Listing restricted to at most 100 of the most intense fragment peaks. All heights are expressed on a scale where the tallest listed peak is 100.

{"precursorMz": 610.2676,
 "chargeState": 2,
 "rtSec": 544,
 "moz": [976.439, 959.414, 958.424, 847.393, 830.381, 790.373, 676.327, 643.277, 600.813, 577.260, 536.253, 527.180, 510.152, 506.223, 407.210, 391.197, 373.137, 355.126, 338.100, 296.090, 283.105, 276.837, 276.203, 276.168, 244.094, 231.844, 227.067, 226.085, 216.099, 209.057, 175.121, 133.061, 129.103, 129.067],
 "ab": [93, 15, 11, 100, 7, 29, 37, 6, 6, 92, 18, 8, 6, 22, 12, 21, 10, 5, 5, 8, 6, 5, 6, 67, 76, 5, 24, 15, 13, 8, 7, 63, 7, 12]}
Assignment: DQEGNVADDTR (confident)
PTMs: none | Monoisotopic mass: 1218.5113 Da | Mass error: +7.7 ppm | Cleavages seen: 9 of 10 | Peptide ends: one end was not made by the enzyme | Order taken from the database: D1-Q2
Ion assignments:
y1: 175.121
a2: 216.099
b2-H2O: 226.085
b2-NH3: 227.067
b2: 244.094
y2: 276.168
b3-H2O: 355.126
b3: 373.137
y3: 391.197
y4: 506.223
b5-NH3: 527.180
y5: 577.260
b6: 643.277
y6: 676.327
y7: 790.373
y8: 847.393
y9-H2O: 958.424
y9-NH3: 959.414
y9: 976.439

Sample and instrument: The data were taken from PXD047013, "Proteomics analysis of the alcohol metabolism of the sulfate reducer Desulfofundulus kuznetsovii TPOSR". Organism(s): Desulfofundulus sp. TPOSR. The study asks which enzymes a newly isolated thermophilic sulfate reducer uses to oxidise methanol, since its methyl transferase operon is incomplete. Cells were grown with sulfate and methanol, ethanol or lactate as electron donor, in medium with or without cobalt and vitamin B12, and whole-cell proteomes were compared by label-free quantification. Sample conditions: strain: TPOSR (DSM 110707); genome: GCF_011393055.1; material: cells; treatment: methanol (20 mM) as electron donor; time: mid-exponential phase. The enzyme used for digestion was trypsin. Fragmentation was carried out by HCD, with Orbitrap Exploris 480 as the instrument.